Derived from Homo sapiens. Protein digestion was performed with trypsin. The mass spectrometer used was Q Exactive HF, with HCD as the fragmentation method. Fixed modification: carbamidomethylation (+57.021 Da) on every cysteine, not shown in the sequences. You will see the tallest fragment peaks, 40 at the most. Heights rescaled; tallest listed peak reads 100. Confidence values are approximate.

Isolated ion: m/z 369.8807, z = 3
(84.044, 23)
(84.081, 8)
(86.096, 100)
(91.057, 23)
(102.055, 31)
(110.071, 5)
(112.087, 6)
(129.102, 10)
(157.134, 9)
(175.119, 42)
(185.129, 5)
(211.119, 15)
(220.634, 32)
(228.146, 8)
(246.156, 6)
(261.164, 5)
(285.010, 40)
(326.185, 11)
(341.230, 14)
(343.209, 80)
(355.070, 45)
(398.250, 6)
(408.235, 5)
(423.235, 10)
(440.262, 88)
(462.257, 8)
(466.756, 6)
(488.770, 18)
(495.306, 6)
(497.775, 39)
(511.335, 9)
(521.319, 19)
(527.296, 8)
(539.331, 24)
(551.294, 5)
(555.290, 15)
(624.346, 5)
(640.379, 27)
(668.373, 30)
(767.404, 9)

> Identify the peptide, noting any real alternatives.
LARPTEPPAR, 99%

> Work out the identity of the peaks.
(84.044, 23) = E-H2O immonium
(84.081, 8) = ?
(86.096, 100) = L/I immonium
(91.057, 23) = ?
(102.055, 31) = E immonium
(110.071, 5) = ?
(112.087, 6) = R-NH3 immonium
(129.102, 10) = ?
(157.134, 9) = a2
(175.119, 42) = y1
(185.129, 5) = b2
(211.119, 15) = ?
(220.634, 32) = y4++
(228.146, 8) = y2-H2O
(246.156, 6) = y2
(261.164, 5) = b5-H2O++
(285.010, 40) = ?
(326.185, 11) = y3-NH3
(341.230, 14) = b3
(343.209, 80) = y3
(355.070, 45) = ?
(398.250, 6) = ?
(408.235, 5) = ?
(423.235, 10) = y4-NH3
(440.262, 88) = y4
(462.257, 8) = y8++
(466.756, 6) = ?
(488.770, 18) = y9-H2O++
(495.306, 6) = ?
(497.775, 39) = y9++
(511.335, 9) = a5
(521.319, 19) = b5-H2O
(527.296, 8) = ?
(539.331, 24) = b5
(551.294, 5) = y5-H2O
(555.290, 15) = ?
(624.346, 5) = ?
(640.379, 27) = a6
(668.373, 30) = b6
(767.404, 9) = y7

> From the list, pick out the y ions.
y1, y2, y3, y4, y7, y8 and y9.

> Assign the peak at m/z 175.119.
The signal at m/z 175.119 is annotated y1: the last residue (R), charge 1+.

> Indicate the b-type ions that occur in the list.
b2, b3, b5 and b6.